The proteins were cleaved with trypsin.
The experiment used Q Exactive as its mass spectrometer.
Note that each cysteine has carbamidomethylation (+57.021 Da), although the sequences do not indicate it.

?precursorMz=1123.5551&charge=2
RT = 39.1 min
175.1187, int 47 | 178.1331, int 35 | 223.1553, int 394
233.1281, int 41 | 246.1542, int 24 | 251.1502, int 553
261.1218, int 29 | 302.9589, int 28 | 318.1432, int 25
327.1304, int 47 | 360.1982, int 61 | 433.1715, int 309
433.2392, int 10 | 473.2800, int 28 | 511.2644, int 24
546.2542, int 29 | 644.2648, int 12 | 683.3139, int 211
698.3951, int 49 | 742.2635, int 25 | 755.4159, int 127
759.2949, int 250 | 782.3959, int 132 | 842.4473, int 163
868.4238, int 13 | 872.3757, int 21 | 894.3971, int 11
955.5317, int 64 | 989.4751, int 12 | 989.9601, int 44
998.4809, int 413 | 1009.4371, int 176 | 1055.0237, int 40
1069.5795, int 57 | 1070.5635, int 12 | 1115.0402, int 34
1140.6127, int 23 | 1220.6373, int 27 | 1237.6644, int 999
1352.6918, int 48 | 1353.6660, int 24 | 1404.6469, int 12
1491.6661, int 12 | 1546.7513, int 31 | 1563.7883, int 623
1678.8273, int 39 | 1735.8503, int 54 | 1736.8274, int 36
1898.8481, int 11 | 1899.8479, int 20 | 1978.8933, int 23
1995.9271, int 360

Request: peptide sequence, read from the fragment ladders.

Precursor at m/z 1123.5551 and 2+, hence neutral mass 2245.096 Da.

y series from the C-terminal end, starting value H2O + H+ (19.018):
y1 175.1187: +156.1009 = R
y2 246.1542: +71.0355 = A
y3 360.1982: +114.0440 = N
y4 473.2800: +113.0818 = L/I
y6 698.3951: +225.1151 = possibly P + Q (order not shown)
y7 755.4159: +57.0208 = G
y8 842.4473: +87.0314 = S
y9 955.5317: +113.0844 = L/I
y10 1069.5795: +114.0478 = N
y11 1140.6127: +71.0332 = A
y12 1237.6644: +97.0517 = P
y13 1352.6918: +115.0274 = D
y15 1563.7883: +211.0965 = possibly N + P (order not shown)
y16 1678.8273: +115.0390 = D
y17 1735.8503: +57.0230 = G
Spacing between the final y ion and MH+: 510.25 = an unresolved gap

From a start of one proton (1.007), the b ions read from the N-terminal end:
b2 251.1502: +250.1429 = possibly H + L/I (order not shown)
b4 511.2644: +260.1142 = possibly L/I + M(+15.99), or P + Y (order not shown)
b6 683.3139: +172.0495 = possibly D + G (order not shown)
b(n) 1009.4371: +326.1232 = perhaps Y + Y
b(n) 1404.6469: +395.2098 = an unresolved gap

These steps get as far as <gap 250.1429><gap 260.1142>GD<gap 211.0965>DPANLSG<gap 225.1151>LNAR, leaving the gaps open. Mass does not tell L from I, so L stands for either.

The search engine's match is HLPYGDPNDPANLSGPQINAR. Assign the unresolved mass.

HL weighs 250.143, for the gap of 250.1429.
PY weighs 260.116, for the gap of 260.1142.
PN weighs 211.096, for the gap of 211.0965.
PQ weighs 225.111, for the gap of 225.1151.
The whole peptide comes to 2245.088 Da, against 2245.096 measured.

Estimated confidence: very strong
Annotated peaks:
* 175.1187 = y1
* 246.1542 = y2
* 360.1982 = y3
* 473.2800 = y4
* 698.3951 = y6
* 755.4159 = y7
* 842.4473 = y8
* 955.5317 = y9
* 1069.5795 = y10
* 1140.6127 = y11
* 1237.6644 = y12
* 1352.6918 = y13
* 1563.7883 = y15
* 782.3959 = y15++
* 1678.8273 = y16
* 1735.8503 = y17
* 868.4238 = y17++
* 998.4809 = y19++
* 1055.0237 = y20++
* 251.1502 = b2
* 511.2644 = b4
* 683.3139 = b6
* 1009.4371 = b9
* 1404.6469 = b13
* 1220.6373 = y12-NH3
* 1546.7513 = y15-NH3
* 989.4751 = y19-H2O++
* 989.9601 = y19-NH3++
* 223.1553 = a2
* 1115.0402 = parent-NH3++
* 233.1281 = int. PY-CO
* 261.1218 = int. PY
* 318.1432 = int. PYG
* 327.1304 = int. DPN
* 433.1715 = int. PYGD
* 644.2648 = int. PYGDPN